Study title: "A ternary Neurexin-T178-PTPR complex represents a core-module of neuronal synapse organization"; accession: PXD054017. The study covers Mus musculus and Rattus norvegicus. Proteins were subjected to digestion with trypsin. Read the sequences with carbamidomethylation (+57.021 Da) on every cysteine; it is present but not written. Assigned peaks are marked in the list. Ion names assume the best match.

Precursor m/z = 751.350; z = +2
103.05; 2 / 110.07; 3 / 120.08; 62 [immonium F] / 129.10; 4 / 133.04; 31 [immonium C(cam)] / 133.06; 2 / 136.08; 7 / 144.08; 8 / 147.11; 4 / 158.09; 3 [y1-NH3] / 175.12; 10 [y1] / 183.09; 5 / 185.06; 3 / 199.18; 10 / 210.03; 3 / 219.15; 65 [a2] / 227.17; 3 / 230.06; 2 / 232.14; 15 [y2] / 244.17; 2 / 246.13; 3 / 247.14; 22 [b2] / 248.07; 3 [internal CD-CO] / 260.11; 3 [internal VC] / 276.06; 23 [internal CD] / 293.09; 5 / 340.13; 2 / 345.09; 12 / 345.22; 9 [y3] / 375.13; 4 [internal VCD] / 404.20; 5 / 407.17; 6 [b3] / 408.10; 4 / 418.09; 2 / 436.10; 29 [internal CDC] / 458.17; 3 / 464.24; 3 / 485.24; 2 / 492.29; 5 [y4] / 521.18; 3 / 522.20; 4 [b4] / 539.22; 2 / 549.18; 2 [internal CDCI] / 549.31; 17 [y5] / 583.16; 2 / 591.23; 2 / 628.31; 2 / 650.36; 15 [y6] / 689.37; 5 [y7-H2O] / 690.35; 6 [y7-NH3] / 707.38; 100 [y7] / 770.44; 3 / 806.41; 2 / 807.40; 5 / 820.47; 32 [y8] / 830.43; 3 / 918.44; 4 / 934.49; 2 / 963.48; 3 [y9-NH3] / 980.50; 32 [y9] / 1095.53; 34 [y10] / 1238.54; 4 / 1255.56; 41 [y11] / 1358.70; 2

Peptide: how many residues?
Residue count: 13.

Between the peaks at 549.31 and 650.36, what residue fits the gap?
Subtraction gives 101.05, which matches the residue mass of threonine (T) (101.05).

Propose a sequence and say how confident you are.
FVCDCIGTGFLGR (confident)

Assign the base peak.
m/z 707.38 is identified as y7, representing the last 7 residues (GTGFLGR), charge 1+.

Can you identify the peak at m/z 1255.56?
The signal at m/z 1255.56 corresponds to y11, namely the last 11 residues (CDCIGTGFLGR), charge 1+.